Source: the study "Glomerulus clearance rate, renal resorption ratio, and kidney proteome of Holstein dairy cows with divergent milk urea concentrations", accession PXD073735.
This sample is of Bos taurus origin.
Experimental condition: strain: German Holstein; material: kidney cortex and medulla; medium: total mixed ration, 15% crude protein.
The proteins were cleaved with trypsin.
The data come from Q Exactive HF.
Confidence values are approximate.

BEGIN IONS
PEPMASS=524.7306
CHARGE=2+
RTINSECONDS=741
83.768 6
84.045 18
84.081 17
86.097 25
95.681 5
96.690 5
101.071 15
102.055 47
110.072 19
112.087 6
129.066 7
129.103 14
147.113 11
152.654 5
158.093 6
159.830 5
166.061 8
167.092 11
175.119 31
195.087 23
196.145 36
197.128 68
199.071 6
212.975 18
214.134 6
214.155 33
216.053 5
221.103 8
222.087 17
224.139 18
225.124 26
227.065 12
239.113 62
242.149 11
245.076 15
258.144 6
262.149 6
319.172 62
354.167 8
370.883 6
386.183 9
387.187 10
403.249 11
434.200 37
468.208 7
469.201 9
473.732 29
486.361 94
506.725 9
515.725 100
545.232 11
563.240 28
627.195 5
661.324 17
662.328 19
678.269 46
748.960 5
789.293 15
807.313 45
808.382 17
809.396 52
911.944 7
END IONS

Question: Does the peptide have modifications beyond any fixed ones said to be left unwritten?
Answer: No, none to report.

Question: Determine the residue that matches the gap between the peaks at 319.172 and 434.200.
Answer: The spacing comes out at 115.028. That corresponds to aspartate (D), residue mass 115.027.

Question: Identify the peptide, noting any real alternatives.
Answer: QLEDEDGSR
Match confidence: confident
Could also be: none

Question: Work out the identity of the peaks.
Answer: 515.73: parent-H2O++ | 319.17: y3 | 102.06: E immonium | 678.27: y6 | 807.31: y7 | 434.20: y4 | 214.16: a2 | 175.12: y1 | 563.24: y5 | 225.12: b2-NH3 | 86.10: L/I immonium | 84.05: E-H2O immonium | 224.14: b2-H2O | 101.07: a1 | 245.08: int ED | 789.29: y7-H2O | 227.07: int ED-H2O | 242.15: b2 | 545.23: y5-H2O | 354.17: b3-NH3 | 468.21: b4-H2O | 262.15: y2 | 112.09: R-NH3 immonium | 158.09: y1-NH3

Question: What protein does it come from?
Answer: Coatomer subunit gamma-1 (COPG1, P53620), residues 239 to 247 (other genes whose proteins hold it: 1).